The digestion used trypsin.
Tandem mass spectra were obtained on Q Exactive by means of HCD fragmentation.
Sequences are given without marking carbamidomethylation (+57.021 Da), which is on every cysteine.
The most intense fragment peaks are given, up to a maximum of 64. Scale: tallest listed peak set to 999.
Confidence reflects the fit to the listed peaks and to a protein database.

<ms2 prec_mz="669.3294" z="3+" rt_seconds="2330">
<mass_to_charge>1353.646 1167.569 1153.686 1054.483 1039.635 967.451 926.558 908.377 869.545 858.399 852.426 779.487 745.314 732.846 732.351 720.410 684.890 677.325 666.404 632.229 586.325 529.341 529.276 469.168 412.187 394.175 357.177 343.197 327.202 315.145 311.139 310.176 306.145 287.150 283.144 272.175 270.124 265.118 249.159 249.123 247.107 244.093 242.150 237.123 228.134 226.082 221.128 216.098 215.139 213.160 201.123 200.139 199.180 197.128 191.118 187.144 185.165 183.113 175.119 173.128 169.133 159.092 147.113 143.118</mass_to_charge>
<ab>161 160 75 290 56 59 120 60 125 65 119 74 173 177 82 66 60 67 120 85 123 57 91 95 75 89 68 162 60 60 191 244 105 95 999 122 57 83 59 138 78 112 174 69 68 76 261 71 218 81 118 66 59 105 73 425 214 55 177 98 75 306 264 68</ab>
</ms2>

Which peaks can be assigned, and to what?
y1 +K 147.113, y2 +Y 310.176, y4 +YL 586.325, y6 +HE 852.426, y7 +D 967.451, y8 +S 1054.483, y9 +I 1167.569, y10 +W 1353.646, y10++ 677.325, b2 +FY 311.139, b3 +T 412.187, y11-H2O++ 732.351, y11-NH3++ 732.846, b3-H2O 394.175, a2 283.144, int IS-CO 173.128, int IS-H2O 183.113, int TL-CO 187.144, int TL-H2O 197.128, int IS 201.123, int TL 215.139, int YT-CO 237.123, int LQ 242.150, int YT-H2O 247.107, int YT 265.118, int QW-CO 287.150, int QW 315.145, int TLQ 343.197, int SDHE 469.168, int TLQW 529.276, imm W 159.092

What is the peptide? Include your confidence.
FYTLQWISDHEYLYK
Certainty: high, 99%

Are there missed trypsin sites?
No missed cleavages.

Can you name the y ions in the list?
y1, y2, y4, y6, y7, y8, y9 and y10.